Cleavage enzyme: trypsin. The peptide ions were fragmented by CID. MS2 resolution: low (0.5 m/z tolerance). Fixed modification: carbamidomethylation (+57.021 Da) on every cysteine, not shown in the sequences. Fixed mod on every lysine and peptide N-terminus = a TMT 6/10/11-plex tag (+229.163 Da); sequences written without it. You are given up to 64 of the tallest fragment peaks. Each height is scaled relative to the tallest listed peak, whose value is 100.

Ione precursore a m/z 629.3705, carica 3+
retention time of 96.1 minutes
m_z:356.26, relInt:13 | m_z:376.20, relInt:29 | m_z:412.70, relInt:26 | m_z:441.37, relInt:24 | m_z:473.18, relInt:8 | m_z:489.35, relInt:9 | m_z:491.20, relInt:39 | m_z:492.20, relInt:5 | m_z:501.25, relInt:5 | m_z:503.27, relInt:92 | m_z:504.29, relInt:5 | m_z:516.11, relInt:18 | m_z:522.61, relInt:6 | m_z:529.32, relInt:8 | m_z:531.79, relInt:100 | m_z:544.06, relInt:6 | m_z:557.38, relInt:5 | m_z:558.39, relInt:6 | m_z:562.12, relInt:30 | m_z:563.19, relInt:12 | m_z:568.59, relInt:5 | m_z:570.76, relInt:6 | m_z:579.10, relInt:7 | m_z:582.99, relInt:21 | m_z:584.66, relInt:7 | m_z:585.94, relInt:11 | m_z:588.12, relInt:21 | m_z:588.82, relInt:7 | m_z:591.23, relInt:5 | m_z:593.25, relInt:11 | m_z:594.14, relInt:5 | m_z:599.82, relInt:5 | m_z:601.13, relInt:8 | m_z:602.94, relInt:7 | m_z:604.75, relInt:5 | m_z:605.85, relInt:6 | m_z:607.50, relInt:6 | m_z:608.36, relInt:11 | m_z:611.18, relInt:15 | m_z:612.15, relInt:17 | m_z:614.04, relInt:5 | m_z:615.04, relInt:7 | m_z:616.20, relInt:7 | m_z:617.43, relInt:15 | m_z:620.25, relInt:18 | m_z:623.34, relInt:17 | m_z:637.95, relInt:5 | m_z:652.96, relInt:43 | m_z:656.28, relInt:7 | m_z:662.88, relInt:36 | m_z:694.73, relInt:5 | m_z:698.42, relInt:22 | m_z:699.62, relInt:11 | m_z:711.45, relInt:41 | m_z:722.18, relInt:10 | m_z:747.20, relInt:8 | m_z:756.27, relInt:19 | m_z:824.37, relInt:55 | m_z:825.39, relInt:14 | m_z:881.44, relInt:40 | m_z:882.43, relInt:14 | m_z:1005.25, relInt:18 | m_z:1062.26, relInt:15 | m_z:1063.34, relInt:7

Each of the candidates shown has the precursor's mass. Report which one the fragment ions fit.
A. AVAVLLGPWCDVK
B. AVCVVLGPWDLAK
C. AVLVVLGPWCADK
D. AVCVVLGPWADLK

Candidate C: AVLVVLGPWCADK.

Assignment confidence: very high
Interpreted peaks: y7++ (531.79); y6++ (503.27); b6 (824.37); b5 (711.45); b7 (881.44); y2 (491.20); b10++ (662.88); y3 (562.12); y1 (376.20); b6++ (412.70); b7++ (441.37); b11++ (698.42); b9++ (582.99); y8++ (588.12); b12++ (756.27); y6 (1005.25); precursor-H2O+++ (623.34); b4 (612.15); y7 (1062.26); b6 iso1 (825.39); b7 iso1 (882.43); y3 iso1 (563.19); y4 (722.18); y2-H2O (473.18); y7 iso1 (1063.34); y3-H2O (544.06); y2 iso1 (492.20); y9++ (637.95)